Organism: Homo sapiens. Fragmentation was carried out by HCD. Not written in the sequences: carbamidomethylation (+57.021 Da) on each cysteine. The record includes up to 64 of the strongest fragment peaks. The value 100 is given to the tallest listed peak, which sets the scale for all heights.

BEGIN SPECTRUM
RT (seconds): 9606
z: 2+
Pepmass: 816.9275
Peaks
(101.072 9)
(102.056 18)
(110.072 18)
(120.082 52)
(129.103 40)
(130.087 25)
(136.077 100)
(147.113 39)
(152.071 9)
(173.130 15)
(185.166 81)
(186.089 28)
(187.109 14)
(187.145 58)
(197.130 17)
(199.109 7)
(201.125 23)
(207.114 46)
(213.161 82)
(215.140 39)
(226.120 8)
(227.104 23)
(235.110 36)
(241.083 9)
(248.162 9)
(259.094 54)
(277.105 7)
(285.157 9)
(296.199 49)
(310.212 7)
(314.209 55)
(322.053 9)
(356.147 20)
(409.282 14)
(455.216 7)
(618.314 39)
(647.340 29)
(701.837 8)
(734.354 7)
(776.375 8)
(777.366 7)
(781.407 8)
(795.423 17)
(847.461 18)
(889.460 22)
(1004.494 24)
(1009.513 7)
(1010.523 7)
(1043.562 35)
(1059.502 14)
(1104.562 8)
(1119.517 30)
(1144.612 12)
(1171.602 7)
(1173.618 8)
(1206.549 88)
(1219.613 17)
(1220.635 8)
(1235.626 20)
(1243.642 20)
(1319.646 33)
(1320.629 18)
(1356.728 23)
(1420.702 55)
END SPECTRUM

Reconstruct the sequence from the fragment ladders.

The neutral mass calculated from the precursor m/z 816.9275 and charge 2+ is 1631.840 Da.

y series from the C-terminal end, starting value H2O + H+ (19.018):
y2 277.105: +258.087 = maybe E + E
y? 647.340: +370.235 = a gap (residues unknown)
y? 776.375: +129.035 = E
y? 889.460: +113.085 = L/I
y? 1004.494: +115.034 = D
y? 1119.517: +115.023 = D
y? 1206.549: +87.032 = S
y? 1319.646: +113.097 = L/I
y? 1420.702: +101.056 = T
Beyond the last y ion, up to the whole peptide (MH+): 212.15 = possibly L/I + V (order not shown)

In the b series, reading runs from the N-terminus and begins at a proton (1.007):
b2 213.161: +212.154 = possibly L/I + V (order not shown)
b3 314.209: +101.048 = T
b? 1243.642: +929.433 = a gap (residues unknown)
b? 1356.728: +113.086 = L/I
From the last b ion to the whole peptide (MH+ - H2O): 258.11 = a gap (residues unknown)

Given the precursor mass, the b ion at 1243.642 and the y ion at 647.340 break bonds that are 257.13 apart: possibly A + W, or E + K (order not shown)

Partial sequence: [212.154]TLSDDLE[257.13]L[258.087]. Read L as L or I.

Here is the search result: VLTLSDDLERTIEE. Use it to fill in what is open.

VL accounts for the 212.154 gap (calc. 212.152).
RT accounts for the 257.13 gap (calc. 257.149).
EE accounts for the 258.087 gap (calc. 258.085).
The peptide's calculated mass is 1631.825 Da.

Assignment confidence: 99%
Peak identities:
y10+: 1206.549
b2+: 213.161
a2+: 185.166
internal-LT-CO: 187.145
y12+: 1420.702
b3+: 314.209
y2-H2O+: 259.094
b3-H2O+: 296.199
internal-LT: 215.140
y11+: 1319.646
y9+: 1119.517
y5+: 647.340
y8+: 1004.494
internal-LS: 201.125
b12+: 1356.728
y7+: 889.460
b11+: 1243.642
Imm-E: 102.056
internal-LT-H2O: 197.130
internal-LS-CO: 173.130
b4-H2O+: 409.282
y6+: 776.375
y12-H2O++: 701.837
y2+: 277.105